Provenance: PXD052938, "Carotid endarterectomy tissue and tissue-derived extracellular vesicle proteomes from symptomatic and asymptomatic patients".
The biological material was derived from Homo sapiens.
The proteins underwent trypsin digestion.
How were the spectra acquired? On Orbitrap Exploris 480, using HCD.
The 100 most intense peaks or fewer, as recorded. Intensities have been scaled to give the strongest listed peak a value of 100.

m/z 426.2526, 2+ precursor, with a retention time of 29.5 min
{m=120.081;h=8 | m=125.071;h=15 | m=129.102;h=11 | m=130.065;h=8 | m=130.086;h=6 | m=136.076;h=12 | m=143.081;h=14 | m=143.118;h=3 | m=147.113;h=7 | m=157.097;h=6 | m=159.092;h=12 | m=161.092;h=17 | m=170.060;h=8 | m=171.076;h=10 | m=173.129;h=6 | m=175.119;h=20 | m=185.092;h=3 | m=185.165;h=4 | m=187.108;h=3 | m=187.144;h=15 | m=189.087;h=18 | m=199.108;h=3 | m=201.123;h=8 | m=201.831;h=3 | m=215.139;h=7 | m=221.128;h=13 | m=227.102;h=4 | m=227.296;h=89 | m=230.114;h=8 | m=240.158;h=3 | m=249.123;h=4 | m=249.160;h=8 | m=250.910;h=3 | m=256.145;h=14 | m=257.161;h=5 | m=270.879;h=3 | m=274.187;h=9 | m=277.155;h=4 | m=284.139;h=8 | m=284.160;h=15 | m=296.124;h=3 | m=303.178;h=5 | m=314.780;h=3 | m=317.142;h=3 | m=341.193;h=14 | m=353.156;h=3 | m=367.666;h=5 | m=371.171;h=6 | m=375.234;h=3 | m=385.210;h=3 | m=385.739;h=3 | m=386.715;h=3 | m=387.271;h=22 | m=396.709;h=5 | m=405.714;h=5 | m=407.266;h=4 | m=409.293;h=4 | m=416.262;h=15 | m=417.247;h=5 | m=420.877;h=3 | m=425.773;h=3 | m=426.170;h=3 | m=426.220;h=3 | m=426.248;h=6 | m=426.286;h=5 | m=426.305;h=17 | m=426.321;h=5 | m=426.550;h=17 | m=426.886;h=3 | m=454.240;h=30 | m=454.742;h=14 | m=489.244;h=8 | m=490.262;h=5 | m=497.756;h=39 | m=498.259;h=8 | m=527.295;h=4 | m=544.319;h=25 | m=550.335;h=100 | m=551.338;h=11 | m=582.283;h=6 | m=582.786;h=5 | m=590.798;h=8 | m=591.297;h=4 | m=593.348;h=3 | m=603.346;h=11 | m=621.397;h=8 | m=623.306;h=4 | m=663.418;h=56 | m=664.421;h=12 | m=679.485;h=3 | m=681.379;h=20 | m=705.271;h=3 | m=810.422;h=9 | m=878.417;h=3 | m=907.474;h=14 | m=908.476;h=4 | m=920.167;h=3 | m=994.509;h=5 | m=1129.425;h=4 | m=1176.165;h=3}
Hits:
* STIYLVR (prob. 0.99)
Mods: none | Formula: C39H66N10O11 | Monoisotopic mass: 850.4913 Da | Precursor error: -0.7 ppm | Explained intensity: 30% | Cleavages seen: 5 of 6 | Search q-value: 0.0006 | Source protein: T-cell immunomodulatory protein (ITFG1, Q8TB96) | Measured neutral mass: 850.491 Da | Stretches of unproven order: S1-T2
Marked peaks: immonium Y 136.076, a(2) 161.092, b(2)-H2O 171.076, y(1) 175.119, b(2) 189.087, y(2)-NH3 257.161, y(2) 274.187, b(3)-H2O 284.160, y(3) 387.271, precursor-H2O 2+ 417.247, y(4) 550.335, y(4) M+1 551.338, y(5) 663.418, y(5) M+1 664.421